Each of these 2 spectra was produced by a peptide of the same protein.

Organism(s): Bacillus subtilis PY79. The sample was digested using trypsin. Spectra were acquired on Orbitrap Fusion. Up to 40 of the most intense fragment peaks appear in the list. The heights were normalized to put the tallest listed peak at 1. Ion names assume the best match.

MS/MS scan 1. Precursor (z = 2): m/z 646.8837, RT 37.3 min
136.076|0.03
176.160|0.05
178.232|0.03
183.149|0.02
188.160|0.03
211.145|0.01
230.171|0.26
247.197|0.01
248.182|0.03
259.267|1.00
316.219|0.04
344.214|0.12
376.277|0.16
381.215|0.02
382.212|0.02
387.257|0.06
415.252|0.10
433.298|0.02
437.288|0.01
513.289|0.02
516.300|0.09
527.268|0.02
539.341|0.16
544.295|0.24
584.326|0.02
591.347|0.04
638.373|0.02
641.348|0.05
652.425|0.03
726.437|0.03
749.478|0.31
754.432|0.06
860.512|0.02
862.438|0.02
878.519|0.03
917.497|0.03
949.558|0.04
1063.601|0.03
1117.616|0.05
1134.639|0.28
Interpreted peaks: Imm-Y = 136.076; int PI-CO = 183.149; int PI = 211.145; tag ion = 230.171; a1 = 316.219; b1 = 344.214; y1 = 376.277; a2 = 387.257; b2 = 415.252; a3 = 516.300; b3-NH3 = 527.268; y2 = 539.341; b3 = 544.295; prec-NH3^2 = 638.373; b4 = 641.348; y3 = 652.425; a5 = 726.437; y4 = 749.478; b5 = 754.432; y5-H2O = 860.512; y5 = 878.519; b6 = 917.497; y6 = 949.558
Proposed sequence: (tmt)-NAEPIYK(tmt)
Estimated probability: 99%
Other possibilities: -

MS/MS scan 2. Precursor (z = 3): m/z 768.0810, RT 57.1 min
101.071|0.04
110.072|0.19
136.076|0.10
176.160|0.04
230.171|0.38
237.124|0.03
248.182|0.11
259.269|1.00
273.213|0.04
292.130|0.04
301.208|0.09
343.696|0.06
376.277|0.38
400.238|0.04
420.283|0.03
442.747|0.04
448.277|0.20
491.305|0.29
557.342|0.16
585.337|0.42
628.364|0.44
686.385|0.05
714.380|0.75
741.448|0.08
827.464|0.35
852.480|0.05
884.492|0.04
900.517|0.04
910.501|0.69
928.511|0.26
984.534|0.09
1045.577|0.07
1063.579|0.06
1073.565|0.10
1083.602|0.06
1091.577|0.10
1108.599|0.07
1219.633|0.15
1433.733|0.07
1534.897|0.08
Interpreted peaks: Imm-Q = 101.071; Imm-H = 110.072; Imm-Y = 136.076; tag ion = 230.171; a1 = 273.213; int YQ = 292.130; b1 = 301.208; y1 = 376.277; a2 = 420.283; b2 = 448.277; y2 = 491.305; a3 = 557.342; b3 = 585.337; y3 = 628.364; a4 = 686.385; b4 = 714.380; y4 = 741.448; b5 = 827.464; y5-NH3 = 852.480; a6 = 900.517; b6-H2O = 910.501; b6 = 928.511; y6 = 984.534; a7 = 1063.579; b7-H2O = 1073.565; y7 = 1083.602; b7 = 1091.577; b8 = 1219.633; b10 = 1433.733
Proposed sequence: (tmt)-AFHELTYQVDQLHDK(tmt)
Estimated probability: 99%
Other possibilities: -

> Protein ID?
Sporulation protein YpeB (ypeB, P38490).

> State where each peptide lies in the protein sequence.
AFHELTYQVDQLHDK (42-56), NAEPIYK (442-448).

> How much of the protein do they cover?
Out of 450 residues, 22; that is 5%.